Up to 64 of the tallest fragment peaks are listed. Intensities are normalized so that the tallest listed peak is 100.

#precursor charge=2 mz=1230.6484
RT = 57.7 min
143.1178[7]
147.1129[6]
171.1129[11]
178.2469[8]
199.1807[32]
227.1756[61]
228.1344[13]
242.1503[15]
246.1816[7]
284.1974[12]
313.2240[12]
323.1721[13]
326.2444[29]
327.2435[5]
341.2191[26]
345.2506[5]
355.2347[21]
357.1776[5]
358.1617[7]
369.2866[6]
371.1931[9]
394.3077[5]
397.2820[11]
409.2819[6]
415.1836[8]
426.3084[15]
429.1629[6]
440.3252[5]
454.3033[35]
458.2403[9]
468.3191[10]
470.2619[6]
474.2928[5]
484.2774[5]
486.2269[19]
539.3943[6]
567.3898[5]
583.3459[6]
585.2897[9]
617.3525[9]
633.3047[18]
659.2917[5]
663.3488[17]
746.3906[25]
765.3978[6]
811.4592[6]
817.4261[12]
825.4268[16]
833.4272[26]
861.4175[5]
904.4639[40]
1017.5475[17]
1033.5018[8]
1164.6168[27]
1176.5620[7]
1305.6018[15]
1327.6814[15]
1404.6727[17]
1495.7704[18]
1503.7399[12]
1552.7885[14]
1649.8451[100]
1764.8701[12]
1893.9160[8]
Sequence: IIVAGLEDPGPAYFIASEE(me)EVVK [fairly high]
Formula: C114H178N24O36
Precursor error: -0.5 ppm
Bonds covered: 20 of 22
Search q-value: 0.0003
Measured neutral mass: 2459.282 Da
Order not fixed by the main ion series: P11-A12
Fragment matches:
143.1178,internal VA-CO
147.1129,y1
171.1129,internal VA
199.1807,a2
227.1756,b2
228.1344,internal VAG
242.1503,internal AGL
246.1816,y2
284.1974,internal IVA
323.1721,internal PGPA
326.2444,b3
341.2191,internal IVAG
345.2506,y3
358.1617,internal LED
369.2866,a4
371.1931,internal AGLE
397.2820,b4
415.1836,internal GLED
426.3084,a5
454.3033,b5
474.2928,y4
539.3943,a6
567.3898,b6
617.3525,y5
633.3047,internal PGPAYF
663.3488,internal PAYFIA
746.3906,y6
811.4592,b8
825.4268,y15++
833.4272,y7
904.4639,y8
1017.5475,y9
1164.6168,y10
1327.6814,y11
1495.7704,y13
1552.7885,y14
1649.8451,y15
1764.8701,y16
1893.9160,y17

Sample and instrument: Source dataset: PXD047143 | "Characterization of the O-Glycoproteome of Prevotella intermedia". Organism: Prevotella intermedia ATCC 25611 = DSM 20706. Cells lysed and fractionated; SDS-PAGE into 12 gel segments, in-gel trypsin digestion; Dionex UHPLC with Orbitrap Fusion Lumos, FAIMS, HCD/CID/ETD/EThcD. Sample details: strain: ATCC 25611. The digestion used trypsin. Instrument | Orbitrap Fusion Lumos.